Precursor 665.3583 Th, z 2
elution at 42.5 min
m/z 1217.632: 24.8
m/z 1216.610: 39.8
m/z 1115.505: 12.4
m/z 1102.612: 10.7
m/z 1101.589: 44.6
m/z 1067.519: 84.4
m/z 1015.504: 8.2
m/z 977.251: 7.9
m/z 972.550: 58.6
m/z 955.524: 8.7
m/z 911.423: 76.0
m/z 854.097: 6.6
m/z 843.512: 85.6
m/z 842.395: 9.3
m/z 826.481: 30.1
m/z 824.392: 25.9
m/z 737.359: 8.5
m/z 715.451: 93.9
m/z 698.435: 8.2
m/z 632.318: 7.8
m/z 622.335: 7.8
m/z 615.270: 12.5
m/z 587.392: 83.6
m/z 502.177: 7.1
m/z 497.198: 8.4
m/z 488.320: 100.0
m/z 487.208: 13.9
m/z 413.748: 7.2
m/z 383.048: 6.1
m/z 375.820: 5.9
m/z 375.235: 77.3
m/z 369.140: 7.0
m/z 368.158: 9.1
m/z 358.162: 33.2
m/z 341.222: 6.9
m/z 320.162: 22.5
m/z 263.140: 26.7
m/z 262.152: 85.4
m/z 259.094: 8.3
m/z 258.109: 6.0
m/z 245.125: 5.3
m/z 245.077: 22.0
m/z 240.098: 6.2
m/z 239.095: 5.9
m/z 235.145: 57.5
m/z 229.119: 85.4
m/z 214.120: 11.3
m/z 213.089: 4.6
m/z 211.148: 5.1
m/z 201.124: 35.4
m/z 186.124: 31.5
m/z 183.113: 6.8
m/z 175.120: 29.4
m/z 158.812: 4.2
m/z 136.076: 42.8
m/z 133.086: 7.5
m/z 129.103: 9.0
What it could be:
1. LDEEQQVLLSR [99%]
Calculated monoisotopic mass: 1328.6936 Da
Precursor mass error: +6.4 ppm
Explained intensity: 66%
Bond coverage: 10 of 10
Protein: E3 ubiquitin-protein ligase TRIM39 (TRIM39, Q9HCM9)
Location: 204-214
Neutral mass: 1328.702 Da
Residues the ladder does not order: none
Marked peaks: 175.120 y1, 201.124 a2, 229.119 b2, 240.098 EQ-H2O internal, 245.077 DE internal, 245.125 y2-NH3, 258.109 EQ internal, 259.094 EE internal, 262.152 y2, 341.222 QVL internal, 358.162 b3, 375.235 y3, 413.748 y7-NH3²⁺, 487.208 b4, 488.320 y4, 502.177 DEEQ internal, 587.392 y5, 615.270 b5, 715.451 y6, 824.392 b7-H2O, 826.481 y7-NH3, 842.395 b7, 843.512 y7, 955.524 y8-NH3, 972.550 y8, 1101.589 y9, 1216.610 y10

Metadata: Sample origin: Homo sapiens. enzyme=trypsin. The fragmentation method was HCD.